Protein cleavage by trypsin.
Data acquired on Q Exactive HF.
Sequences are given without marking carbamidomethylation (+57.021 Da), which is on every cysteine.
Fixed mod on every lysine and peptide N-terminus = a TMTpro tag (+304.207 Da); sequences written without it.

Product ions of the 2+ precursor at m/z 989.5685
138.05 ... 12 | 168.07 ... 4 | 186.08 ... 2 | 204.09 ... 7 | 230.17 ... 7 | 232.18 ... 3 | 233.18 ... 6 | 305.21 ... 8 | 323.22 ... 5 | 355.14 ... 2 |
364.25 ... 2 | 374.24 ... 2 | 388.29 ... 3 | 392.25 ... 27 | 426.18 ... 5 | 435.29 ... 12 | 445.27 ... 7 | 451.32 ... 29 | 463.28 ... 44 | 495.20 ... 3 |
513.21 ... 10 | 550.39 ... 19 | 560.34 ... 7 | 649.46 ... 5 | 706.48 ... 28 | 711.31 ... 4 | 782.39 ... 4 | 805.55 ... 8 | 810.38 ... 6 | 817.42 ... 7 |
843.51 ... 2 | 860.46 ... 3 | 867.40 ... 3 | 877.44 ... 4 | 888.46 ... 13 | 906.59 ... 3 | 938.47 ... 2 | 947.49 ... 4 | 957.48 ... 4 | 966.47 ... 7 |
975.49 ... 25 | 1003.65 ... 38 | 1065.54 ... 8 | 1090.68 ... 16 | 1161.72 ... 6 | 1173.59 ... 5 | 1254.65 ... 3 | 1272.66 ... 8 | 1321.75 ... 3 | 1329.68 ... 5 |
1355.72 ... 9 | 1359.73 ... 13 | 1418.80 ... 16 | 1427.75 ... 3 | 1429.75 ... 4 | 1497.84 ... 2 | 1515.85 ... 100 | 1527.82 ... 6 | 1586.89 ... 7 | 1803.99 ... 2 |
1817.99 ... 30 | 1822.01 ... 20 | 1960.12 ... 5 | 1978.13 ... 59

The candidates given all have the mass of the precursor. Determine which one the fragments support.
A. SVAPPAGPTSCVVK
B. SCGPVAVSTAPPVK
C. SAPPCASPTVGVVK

It is C, SAPPCASPTVGVVK. b and y ions matched in the spectrum: 7 for A, 5 for B and 23 for C.

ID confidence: very high, 99%
Fragment assignments: {"tag ion": 305.21, "int. PPC": 355.14, "a1": 364.25, "b1": 392.25, "int. APPC": 426.18, "a2": 435.29, "b2-H2O": 445.27, "y1": 451.32, "b2": 463.28, "int. PPCAS": 513.21, "y2": 550.39, "b3": 560.34, "y3": 649.46, "y4": 706.48, "y5": 805.55, "b5": 817.42, "a6": 860.46, "b6": 888.46, "y6": 906.59, "a7": 947.49, "b7-H2O": 957.48, "b7": 975.49, "y7": 1003.65, "y8": 1090.68, "y9": 1161.72, "b9": 1173.59, "b10-H2O": 1254.65, "b10": 1272.66, "y10": 1321.75, "b11": 1329.68, "y11": 1418.80, "y12-H2O": 1497.84, "y12": 1515.85, "b13": 1527.82, "y13": 1586.89, "parent": 1978.13}